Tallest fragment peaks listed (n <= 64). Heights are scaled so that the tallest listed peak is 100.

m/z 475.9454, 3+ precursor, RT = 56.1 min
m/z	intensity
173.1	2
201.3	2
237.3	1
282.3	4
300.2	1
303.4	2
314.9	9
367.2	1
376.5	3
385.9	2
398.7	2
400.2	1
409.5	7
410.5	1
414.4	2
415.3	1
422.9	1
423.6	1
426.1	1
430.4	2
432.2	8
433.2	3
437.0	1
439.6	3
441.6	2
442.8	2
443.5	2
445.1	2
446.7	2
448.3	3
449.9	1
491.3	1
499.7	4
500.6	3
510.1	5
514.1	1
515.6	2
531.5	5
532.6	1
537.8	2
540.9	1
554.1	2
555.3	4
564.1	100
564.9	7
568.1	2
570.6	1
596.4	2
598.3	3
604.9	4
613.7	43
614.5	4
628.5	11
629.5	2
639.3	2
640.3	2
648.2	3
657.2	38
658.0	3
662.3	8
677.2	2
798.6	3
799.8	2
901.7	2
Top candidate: LSVPKSWPVERK
Confidence in the match: confident
Modifications: none | Molecular formula: C66H108N18O17 | Calculated mass: 1424.8140 Da | Precursor error: +0.3 ppm | Matched intensity: 67% | Protein's organism: Haloferax volcanii | Observed mass: 1424.814 Da
Fragment matches: 201.3 (b2), 282.3 (b3-H2O), 314.9 (y5++), 432.2 (y3), 433.2 (y3 M+1), 448.3 (b8++), 515.6 (y8++), 531.5 (y4), 532.6 (y4 M+1), 564.1 (y9++), 613.7 (y10++), 628.5 (y5), 629.5 (y5 M+1), 657.2 (y11++), 798.6 (b7), 901.7 (y7)

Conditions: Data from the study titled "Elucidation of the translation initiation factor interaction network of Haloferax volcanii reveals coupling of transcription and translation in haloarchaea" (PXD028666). This one is from Haloferax volcanii. Sample details: material: cytoplasmic extract, nickel affinity eluate; extract: His6-tag co-affinity isolation, tryptic digest. Protease for the digest: trypsin. The fragmentation method was CID, and the measurements were made on LTQ Orbitrap Velos. Fragment tolerance: 0.5 m/z.